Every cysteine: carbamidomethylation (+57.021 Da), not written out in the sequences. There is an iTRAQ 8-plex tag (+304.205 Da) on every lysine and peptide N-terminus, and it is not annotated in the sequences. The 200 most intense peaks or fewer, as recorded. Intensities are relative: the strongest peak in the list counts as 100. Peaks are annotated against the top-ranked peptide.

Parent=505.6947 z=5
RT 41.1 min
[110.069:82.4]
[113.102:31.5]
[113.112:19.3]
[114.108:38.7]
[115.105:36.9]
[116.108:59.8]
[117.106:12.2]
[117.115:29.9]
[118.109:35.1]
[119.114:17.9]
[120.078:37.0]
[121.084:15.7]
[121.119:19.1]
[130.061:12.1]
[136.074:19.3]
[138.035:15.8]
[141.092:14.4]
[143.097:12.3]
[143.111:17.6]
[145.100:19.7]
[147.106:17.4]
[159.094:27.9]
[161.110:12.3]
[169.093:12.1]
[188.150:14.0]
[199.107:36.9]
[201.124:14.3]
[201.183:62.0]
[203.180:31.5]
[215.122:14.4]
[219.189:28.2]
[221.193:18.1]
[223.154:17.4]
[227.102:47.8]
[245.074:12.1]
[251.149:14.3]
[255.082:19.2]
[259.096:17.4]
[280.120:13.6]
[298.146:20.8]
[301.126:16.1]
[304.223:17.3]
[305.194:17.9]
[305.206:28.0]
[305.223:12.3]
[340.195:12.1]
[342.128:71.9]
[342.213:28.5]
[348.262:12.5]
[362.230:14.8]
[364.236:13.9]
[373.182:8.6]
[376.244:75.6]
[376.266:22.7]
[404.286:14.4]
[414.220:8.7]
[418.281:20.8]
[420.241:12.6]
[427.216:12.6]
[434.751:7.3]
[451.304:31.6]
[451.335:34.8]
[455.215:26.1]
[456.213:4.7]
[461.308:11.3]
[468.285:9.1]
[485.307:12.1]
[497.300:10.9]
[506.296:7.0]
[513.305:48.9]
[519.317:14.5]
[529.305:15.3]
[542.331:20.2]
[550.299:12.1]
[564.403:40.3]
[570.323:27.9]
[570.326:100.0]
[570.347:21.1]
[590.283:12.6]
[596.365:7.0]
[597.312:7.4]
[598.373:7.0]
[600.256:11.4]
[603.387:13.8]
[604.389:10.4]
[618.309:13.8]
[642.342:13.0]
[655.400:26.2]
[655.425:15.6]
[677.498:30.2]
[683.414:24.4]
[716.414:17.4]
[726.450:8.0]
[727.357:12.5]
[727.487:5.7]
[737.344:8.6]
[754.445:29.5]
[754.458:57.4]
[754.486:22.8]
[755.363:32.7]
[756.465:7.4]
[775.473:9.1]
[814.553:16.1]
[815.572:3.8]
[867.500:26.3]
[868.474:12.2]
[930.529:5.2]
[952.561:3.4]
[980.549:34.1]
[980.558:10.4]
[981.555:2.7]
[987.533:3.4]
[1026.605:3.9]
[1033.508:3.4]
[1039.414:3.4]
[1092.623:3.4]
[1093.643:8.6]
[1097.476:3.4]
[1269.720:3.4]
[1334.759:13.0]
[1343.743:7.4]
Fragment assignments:
564.40 → y2
677.50 → y3
814.55 → y4
364.24 → y6^3+
1334.76 → y8
716.41 → y9^2+
376.24 → b1
513.31 → b2
570.33 → b3
683.41 → b4
342.21 → b4^2+
754.45 → b5
980.55 → b7
1093.64 → b8
348.26 → a1
485.31 → a2
542.33 → a3
655.43 → a4
342.13 → int(PED)
455.22 → int(IPED)
110.07 → imm(H)
136.07 → imm(Y)
113.10 → reporter ion
113.11 → reporter ion
114.11 → reporter ion
115.11 → reporter ion
116.11 → reporter ion
117.11 → reporter ion
117.12 → reporter ion
118.11 → reporter ion
119.11 → reporter ion
121.12 → reporter ion
981.56 → b7 iso1
Rank 1: AHGLAPEIPEDLYHLIK (almost certain)
Modified residues: only the fixed ones
Monoisotopic mass: 2523.4311 Da
Cleavages seen: 12 of 16

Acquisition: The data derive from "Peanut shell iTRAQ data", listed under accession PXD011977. The sample is from Arachis hypogaea. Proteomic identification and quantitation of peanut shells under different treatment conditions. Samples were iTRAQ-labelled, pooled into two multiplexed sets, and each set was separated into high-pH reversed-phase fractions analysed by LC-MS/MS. Conditions of this sample: run type: fraction series; material: shell; extract: high-pH reversed-phase peptide fraction; itraq channels: mixed treatment conditions. Peptides were produced with trypsin as the protease. The instrument in this experiment was TripleTOF 5600.